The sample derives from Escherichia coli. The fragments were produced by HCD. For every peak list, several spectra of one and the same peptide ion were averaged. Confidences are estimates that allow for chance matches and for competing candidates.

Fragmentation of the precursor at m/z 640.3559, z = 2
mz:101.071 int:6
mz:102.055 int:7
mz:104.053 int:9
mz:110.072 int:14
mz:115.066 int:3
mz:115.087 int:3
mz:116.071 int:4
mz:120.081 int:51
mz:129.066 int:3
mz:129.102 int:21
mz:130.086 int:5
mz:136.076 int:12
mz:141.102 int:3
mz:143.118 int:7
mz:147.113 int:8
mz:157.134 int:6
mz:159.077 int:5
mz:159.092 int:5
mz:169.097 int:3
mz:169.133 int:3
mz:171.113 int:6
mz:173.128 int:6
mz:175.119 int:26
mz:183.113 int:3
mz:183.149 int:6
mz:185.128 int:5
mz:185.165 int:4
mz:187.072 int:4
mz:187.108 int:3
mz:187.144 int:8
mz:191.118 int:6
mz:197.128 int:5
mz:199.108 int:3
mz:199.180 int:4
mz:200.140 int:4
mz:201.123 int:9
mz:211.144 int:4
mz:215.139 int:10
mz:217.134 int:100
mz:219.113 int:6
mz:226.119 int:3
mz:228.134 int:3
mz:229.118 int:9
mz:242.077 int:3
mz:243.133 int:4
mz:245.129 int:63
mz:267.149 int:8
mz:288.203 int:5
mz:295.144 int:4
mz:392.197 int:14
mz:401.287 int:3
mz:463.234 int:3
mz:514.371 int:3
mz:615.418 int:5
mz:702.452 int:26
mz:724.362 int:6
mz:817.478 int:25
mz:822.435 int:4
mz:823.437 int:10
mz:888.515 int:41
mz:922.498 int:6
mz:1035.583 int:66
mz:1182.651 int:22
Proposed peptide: PFFADSTLIIR (prob. 99%)
Molecular formula: C61H94N14O16; Calculated monoisotopic mass: 1278.6972 Da; Matched intensity: 69%; Bonds covered: 10 of 10; Source protein: Glutamine synthetase (glnA, P0A9C5); Taxon: Escherichia coli; Order not fixed by the main ion series: none
Explained peaks:
a2: 217.13
y9: 1035.58
b2: 245.13
imm(F): 120.08
y8: 888.52
y1: 175.12
y6: 702.45
y7: 817.48
y10: 1182.65
b3: 392.20
TL internal: 215.14
FF-CO internal: 267.15
TL-CO internal: 187.14
FA-CO internal: 191.12
FA internal: 219.11
TL-H2O internal: 197.13
y2: 288.20
AD-CO internal: 159.08
y5: 615.42
AD internal: 187.07
FF internal: 295.14
y3: 401.29
b4: 463.23
y4: 514.37